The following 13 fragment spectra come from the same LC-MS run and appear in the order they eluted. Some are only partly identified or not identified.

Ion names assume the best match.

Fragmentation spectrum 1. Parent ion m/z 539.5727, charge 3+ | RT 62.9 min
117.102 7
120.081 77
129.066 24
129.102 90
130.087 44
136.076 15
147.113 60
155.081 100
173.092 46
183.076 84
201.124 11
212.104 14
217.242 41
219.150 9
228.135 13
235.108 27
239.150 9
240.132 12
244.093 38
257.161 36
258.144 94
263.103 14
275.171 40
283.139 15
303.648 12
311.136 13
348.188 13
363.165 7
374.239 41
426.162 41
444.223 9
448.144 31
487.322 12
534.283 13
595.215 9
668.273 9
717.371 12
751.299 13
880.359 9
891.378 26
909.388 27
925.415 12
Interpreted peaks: none
Suggested sequence: unassigned

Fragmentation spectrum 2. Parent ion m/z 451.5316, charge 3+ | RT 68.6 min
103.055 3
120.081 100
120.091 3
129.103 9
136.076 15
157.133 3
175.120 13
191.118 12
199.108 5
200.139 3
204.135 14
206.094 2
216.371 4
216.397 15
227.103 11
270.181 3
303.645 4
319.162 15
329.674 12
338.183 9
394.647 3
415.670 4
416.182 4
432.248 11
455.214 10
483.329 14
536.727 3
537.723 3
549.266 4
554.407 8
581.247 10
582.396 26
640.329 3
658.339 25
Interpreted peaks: none
Suggested sequence: no reliable match

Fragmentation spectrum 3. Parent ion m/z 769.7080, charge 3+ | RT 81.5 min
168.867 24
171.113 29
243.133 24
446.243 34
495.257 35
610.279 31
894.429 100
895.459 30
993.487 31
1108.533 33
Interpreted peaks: y5 at 495.26, y6 at 610.28, y9 at 894.43, y10 at 993.49, b2 at 171.11
Suggested sequence: AVDNDIKNWQEVGNLDFGGSK isolated at M+1
Certainty: highly likely
Mods: none
Elemental formula: C100H152N28O35
Matched intensity: 61%
Residues the ladder does not order: A1-V2, D3-E11, G13-L15, F17-K21

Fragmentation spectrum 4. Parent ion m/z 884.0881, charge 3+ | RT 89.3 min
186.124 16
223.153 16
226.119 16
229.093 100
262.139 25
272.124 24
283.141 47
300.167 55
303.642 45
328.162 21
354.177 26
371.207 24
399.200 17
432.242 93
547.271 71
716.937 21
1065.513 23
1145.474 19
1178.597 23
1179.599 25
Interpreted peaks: none
Suggested sequence: unassigned

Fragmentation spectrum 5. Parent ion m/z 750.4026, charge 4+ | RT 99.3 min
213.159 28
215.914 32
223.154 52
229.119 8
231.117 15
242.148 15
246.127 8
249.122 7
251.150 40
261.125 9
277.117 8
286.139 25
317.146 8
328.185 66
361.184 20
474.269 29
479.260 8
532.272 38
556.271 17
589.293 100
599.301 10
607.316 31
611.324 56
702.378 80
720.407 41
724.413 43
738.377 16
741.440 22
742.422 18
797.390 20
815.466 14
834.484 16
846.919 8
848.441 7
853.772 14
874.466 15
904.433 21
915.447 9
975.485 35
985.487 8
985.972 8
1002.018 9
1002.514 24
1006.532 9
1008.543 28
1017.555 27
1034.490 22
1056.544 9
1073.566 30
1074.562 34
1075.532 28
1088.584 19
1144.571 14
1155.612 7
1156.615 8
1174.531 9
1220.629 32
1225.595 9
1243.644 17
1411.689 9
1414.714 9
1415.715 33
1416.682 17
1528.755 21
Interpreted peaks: none
Suggested sequence: no peptide assigned
Several fragments fit a peptide of similar m/z: HIEVQILGDSFGNIIHLGER [z=3] - b2 at 251.15, y3 at 361.18, y4 at 474.27, b4 at 479.26, b5 at 607.32, y5 at 611.32, b6 at 720.41, y6 at 724.41, y13 at 1414.71

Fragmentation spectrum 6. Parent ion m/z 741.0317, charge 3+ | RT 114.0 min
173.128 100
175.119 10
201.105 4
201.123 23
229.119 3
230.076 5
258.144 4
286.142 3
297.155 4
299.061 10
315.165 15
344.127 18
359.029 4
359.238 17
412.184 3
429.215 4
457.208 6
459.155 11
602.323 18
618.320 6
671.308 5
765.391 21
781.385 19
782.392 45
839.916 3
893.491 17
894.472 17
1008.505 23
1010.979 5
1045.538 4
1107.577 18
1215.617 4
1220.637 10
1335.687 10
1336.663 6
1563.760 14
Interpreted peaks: none
Suggested sequence: no reliable match

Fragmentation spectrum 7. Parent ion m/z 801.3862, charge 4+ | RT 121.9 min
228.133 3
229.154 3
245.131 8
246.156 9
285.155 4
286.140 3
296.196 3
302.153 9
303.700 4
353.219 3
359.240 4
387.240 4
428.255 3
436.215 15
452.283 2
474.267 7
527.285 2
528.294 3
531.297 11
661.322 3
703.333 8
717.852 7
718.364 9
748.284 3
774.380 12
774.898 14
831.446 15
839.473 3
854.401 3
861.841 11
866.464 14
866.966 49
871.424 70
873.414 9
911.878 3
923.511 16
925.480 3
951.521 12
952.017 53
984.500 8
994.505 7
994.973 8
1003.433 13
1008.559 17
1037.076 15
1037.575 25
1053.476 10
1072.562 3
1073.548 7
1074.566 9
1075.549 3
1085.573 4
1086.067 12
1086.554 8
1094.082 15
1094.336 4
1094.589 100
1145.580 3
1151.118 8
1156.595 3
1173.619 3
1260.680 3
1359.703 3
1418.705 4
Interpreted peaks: none
Suggested sequence: not identified

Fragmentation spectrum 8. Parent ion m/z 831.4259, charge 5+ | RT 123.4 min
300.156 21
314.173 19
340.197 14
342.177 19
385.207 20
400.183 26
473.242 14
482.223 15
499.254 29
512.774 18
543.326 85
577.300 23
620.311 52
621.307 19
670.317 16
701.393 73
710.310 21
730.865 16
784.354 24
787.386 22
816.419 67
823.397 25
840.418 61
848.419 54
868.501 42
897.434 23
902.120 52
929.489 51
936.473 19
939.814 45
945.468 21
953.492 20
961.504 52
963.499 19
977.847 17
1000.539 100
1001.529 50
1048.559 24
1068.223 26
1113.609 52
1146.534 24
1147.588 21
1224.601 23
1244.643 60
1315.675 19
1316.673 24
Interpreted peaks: none
Suggested sequence: unassigned

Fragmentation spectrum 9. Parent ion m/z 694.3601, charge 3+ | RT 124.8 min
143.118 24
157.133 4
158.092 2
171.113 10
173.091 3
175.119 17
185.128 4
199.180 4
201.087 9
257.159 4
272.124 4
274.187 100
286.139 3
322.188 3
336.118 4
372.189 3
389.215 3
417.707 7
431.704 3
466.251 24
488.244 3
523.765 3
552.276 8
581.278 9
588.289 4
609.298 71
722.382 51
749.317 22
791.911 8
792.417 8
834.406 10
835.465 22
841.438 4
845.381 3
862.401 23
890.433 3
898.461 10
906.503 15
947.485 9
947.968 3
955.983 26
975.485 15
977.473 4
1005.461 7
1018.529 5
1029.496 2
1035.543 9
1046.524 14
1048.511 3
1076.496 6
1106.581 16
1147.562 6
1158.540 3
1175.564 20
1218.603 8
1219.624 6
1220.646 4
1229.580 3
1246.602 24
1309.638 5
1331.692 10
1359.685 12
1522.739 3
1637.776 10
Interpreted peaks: none
Suggested sequence: none found

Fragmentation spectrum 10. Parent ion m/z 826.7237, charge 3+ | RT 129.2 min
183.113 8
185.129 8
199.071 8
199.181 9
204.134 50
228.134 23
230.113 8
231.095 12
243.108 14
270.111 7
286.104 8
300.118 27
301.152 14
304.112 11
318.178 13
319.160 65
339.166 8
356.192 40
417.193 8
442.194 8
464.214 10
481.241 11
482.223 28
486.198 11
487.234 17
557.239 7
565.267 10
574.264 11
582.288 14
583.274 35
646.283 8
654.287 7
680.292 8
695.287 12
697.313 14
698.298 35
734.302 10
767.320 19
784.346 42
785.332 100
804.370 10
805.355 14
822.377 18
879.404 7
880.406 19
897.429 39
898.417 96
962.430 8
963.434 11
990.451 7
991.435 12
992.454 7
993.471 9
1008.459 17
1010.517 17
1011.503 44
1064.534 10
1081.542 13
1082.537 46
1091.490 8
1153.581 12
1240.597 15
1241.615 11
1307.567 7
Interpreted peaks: none
Suggested sequence: unidentified
Several fragments fit a peptide of similar m/z: LNQMSTFWTESAAILSDTYNGK [z=3] - y2 at 204.13, b2 at 228.13, y3 at 318.18, b3 at 356.19, y4 at 481.24, b4 at 487.23, b5 at 574.26, y5 at 582.29, y6 at 697.31, y7 at 784.35, b7 at 822.38, y8 at 897.43, b8 at 1008.46, y9 at 1010.52

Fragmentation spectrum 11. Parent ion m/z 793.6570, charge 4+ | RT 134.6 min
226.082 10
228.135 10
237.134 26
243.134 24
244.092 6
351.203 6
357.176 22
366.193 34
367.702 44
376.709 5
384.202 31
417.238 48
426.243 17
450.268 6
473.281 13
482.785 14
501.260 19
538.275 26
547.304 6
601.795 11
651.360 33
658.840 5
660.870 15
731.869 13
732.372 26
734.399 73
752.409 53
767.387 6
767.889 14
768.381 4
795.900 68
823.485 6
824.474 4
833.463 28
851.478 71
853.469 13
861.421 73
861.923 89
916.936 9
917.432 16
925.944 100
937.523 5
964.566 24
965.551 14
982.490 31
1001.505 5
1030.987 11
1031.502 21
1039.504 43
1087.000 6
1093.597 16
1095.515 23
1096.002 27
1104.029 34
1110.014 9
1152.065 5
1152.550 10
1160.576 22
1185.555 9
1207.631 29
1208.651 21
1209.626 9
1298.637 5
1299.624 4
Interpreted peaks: none
Suggested sequence: not identified
Several fragments fit a peptide of similar m/z: HVFPGLTVLENLEMGAFLSNNREENLAR [z=4] - b2 at 237.13, b3 at 384.20, y4 at 473.28, b5 at 538.28, b6 at 651.36, b7 at 752.41, b8 at 851.48, b9 at 964.57, b10 at 1093.60

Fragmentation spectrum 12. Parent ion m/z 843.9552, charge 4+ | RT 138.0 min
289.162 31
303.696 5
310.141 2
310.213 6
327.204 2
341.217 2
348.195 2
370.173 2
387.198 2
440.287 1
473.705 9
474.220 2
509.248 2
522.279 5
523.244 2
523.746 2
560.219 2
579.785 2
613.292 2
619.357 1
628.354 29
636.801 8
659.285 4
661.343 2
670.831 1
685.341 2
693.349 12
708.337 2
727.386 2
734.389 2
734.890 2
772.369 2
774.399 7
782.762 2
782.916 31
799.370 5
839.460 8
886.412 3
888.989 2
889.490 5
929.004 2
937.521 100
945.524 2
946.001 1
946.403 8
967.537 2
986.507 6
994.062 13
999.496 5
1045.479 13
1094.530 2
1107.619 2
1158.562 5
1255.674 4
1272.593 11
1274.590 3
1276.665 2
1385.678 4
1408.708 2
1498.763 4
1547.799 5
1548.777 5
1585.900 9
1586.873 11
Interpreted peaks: none
Suggested sequence: unidentified

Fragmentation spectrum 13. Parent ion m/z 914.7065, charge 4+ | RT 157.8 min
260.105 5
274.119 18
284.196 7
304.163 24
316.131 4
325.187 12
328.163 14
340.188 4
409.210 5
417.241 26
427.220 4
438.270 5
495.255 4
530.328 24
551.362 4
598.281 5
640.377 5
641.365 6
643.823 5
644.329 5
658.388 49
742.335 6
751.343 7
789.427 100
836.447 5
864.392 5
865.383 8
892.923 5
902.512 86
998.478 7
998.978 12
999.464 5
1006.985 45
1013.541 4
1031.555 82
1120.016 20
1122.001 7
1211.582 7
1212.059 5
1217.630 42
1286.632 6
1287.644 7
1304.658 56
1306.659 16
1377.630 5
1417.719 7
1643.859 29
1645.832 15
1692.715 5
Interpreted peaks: none
Suggested sequence: no reliable match

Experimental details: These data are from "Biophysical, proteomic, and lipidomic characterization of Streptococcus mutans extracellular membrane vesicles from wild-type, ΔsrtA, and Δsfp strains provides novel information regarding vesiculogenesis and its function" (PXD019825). Organism of origin: Streptococcus mutans serotype C. Sample conditions: material: cytoplasmic membrane; medium: Terleckyj defined medium; genotype: sfp deletion. Protease used: trypsin. What were the spectra measured on? Q Exactive HF.